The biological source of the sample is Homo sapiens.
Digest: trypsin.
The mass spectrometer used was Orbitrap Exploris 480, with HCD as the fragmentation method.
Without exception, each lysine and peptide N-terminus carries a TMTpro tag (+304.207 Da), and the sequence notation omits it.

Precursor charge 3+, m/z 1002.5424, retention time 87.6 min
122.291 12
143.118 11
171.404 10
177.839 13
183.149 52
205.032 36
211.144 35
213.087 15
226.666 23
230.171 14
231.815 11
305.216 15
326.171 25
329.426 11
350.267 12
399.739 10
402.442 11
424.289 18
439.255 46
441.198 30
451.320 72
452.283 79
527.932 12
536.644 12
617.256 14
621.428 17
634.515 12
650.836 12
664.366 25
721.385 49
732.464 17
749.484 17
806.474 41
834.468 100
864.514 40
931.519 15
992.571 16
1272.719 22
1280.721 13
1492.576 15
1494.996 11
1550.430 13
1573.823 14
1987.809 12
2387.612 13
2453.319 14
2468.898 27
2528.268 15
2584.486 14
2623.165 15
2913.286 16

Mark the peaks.
m/z 183.149: int IP-CO
m/z 211.144: int IP
m/z 213.087: int PD
m/z 305.216: tag ion
m/z 326.171: int LDP
m/z 424.289: a1+
m/z 439.255: int PLLD
m/z 441.198: int DPID
m/z 451.320: y1+
m/z 452.283: b1+
m/z 621.428: y3+
m/z 664.366: b3+
m/z 721.385: b4+
m/z 732.464: y4-NH3+
m/z 749.484: y4+
m/z 806.474: a5+
m/z 834.468: b5+
m/z 864.514: y5+
m/z 931.519: b6+
m/z 992.571: y6+
m/z 1272.719: b9+

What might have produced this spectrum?
FPDGIPLLDPIDDMGIQDQGLK, 0.99

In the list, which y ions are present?
y1, y3, y4, y5 and y6.